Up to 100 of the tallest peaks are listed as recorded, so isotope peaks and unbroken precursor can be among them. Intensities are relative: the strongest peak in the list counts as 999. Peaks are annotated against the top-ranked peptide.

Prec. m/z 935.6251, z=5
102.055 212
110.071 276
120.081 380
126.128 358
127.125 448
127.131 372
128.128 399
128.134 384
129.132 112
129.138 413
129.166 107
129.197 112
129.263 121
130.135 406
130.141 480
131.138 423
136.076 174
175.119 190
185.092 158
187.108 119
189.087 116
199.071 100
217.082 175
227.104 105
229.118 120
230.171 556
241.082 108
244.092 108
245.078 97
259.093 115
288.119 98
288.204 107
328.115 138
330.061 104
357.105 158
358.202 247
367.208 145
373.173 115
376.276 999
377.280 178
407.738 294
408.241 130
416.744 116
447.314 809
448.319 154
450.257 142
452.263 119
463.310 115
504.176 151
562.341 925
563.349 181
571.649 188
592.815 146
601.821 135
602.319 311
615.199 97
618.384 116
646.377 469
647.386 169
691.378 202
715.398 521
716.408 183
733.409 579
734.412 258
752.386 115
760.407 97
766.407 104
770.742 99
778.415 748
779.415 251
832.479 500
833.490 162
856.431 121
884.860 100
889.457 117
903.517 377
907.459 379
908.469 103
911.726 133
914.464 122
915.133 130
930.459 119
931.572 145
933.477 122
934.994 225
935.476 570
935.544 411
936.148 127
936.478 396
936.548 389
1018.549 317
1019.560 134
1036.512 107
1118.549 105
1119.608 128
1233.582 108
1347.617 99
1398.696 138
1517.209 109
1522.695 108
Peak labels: y1 +K(+229.16) 376.276, y2 +A 447.314, y3 +D 562.341, y4 +E 691.378, y5 +S 778.415, y6 +E 907.459, y7 +E 1036.512, b2 +(+229.16)-YG 450.257, b4 +PV 646.377, b5 +S 733.409, b6 +V 832.479, b7 +A 903.517, b8 +D 1018.549, y5-H2O 760.407, y6-H2O 889.457, b5-H2O 715.398, a4 618.384, int VS 187.108, int DT-CO 189.087, int DT-H2O 199.071, int DT 217.082, int DI 229.118, int EE-H2O 241.082, int DE 245.078, int EE 259.093, int ADT 288.119, int SVAD 373.173, Imm-E 102.055, Imm-F 120.081, Imm-Y 136.076, whole tag 230.171, reporter ion 126.128, reporter ion 127.125, reporter ion 127.131, reporter ion 128.128, reporter ion 128.134, reporter ion 129.132, reporter ion 129.138, reporter ion 130.135, reporter ion 130.141, reporter ion 131.138, y1 isotope 377.280, y2 isotope 448.319, y3 isotope 563.349, b4 isotope 647.386, b5-H2O isotope 716.408, b5 isotope 734.412, y5 isotope 779.415, b6 isotope 833.490, y6 isotope 908.469, b8 isotope 1019.560
Rank 1: (+229.16)-YGPVSVADTT(+79.97)GSGAADAK(+229.16)DDDDIDLFGSDDEEESEDAK(+229.16)
Probability correct: 30%
Competing matches: (+229.16)-YGPVSVADTTGS(+79.97)GAADAK(+229.16)DDDDIDLFGSDDEEESEDAK(+229.16), 30%; (+229.16)-YGPVSVADTTGSGAADAK(+229.16)DDDDIDLFGS(+79.97)DDEEESEDAK(+229.16), 20%; (+229.16)-YGPVSVADT(+79.97)TGSGAADAK(+229.16)DDDDIDLFGSDDEEESEDAK(+229.16), 10%
The fragments leave the site open.
Source protein: Elongation factor 1-beta (Eef1b2, A6IPG1)
Organism: Rattus norvegicus
Observed mass: 4673.089 Da

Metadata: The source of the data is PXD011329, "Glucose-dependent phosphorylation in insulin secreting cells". The sample material stems from Rattus norvegicus. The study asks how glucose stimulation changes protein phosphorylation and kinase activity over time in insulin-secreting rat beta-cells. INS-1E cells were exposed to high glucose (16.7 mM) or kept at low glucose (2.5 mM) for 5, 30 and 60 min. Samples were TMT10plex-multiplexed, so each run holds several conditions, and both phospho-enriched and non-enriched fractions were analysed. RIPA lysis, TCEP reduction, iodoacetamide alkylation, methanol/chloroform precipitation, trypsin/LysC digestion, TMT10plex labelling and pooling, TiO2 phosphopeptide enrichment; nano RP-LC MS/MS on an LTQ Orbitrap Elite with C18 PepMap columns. Proteolysis: trypsin. The mass spectrometer was LTQ Orbitrap Elite.